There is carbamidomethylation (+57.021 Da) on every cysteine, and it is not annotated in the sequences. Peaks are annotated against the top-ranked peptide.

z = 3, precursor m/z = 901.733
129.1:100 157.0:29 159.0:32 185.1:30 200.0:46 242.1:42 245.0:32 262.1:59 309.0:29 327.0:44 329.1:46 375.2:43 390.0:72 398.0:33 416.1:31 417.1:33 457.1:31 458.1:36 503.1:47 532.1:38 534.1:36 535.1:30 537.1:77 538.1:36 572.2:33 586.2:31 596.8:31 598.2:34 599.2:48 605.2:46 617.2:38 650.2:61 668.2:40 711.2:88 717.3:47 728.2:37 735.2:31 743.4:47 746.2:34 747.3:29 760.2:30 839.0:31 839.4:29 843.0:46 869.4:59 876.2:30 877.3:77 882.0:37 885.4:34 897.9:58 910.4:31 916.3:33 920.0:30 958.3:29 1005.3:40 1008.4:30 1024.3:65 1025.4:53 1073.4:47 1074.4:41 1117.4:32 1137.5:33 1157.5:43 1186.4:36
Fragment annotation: y2 = 262.1; b6++ = 309.0; y3 = 375.2; b4 = 416.1; b6-H2O = 599.2; b6 = 617.2; y6 = 717.3; y7 = 877.3; y8 = 1024.3; y8 iso1 = 1025.4; y9 = 1137.5
Sequence: ESQANSSGQDFESAQLFCNDILKD (0.90)
Modifications: only the fixed ones
Elemental formula: C112H171N31O45S
Bond coverage: 8 of 23
Protein: Uncharacterized protein (Tery_0107, Q11A68)
Location: 64-87
Precursor neutral mass: 2702.177 Da

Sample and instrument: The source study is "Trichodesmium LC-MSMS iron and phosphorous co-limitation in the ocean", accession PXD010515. The sample was prepared from Trichodesmium erythraeum IMS101. Conditions of this sample: strain: IMS101. For digestion, trypsin was used. Note that the instrument was Orbitrap Fusion. Expect fragment mass errors of up to 0.5 m/z.